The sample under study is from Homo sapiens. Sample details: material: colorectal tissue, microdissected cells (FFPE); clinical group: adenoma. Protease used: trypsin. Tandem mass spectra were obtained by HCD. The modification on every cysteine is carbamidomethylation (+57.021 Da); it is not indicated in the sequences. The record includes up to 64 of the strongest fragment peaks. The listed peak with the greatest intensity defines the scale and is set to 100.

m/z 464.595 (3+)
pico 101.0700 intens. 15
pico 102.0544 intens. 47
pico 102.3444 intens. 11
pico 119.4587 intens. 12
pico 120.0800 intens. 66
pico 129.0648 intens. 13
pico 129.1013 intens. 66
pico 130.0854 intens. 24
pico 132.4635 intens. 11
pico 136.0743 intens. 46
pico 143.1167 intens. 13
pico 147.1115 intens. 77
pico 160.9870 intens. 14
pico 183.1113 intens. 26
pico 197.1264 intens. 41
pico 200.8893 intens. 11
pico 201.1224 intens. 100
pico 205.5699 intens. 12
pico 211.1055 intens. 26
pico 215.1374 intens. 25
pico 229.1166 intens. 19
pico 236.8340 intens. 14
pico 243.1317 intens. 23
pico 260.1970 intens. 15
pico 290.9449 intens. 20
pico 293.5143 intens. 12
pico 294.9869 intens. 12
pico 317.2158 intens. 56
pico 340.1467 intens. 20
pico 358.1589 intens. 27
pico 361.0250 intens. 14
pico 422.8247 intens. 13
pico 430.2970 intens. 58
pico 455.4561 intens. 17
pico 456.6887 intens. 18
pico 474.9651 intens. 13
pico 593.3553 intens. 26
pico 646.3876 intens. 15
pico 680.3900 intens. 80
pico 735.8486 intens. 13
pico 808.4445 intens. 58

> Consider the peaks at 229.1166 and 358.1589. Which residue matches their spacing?
Delta = 129.0423; match: glutamate (E) (residue mass 129.0426).

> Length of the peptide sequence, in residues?
Number of residues: 13.

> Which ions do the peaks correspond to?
[(101.0700, "internal GA-CO"), (102.0544, "a1"), (129.0648, "internal GA"), (129.1013, "y1-H2O"), (130.0854, "y1-NH3"), (136.0743, "imm. Y"), (147.1115, "y1"), (201.1224, "a2"), (211.1055, "b2-H2O"), (215.1374, "internal EL-CO"), (229.1166, "b2"), (243.1317, "internal EL"), (260.1970, "y2"), (317.2158, "y3"), (340.1467, "b3-H2O"), (358.1589, "b3"), (430.2970, "y4"), (593.3553, "y5"), (680.3900, "y6"), (808.4445, "y8")]

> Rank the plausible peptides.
{"EVELIGASYIGLK": 0.99}

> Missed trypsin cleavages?
The peptide contains none.

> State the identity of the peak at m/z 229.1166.
Assignment for m/z 229.1166: b2, i.e. the first 2 residues (EV), charge 1+.

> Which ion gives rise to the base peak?
The annotation at m/z 201.1224 is a2, which stands for the first 2 residues (EV), charge 1+, minus CO.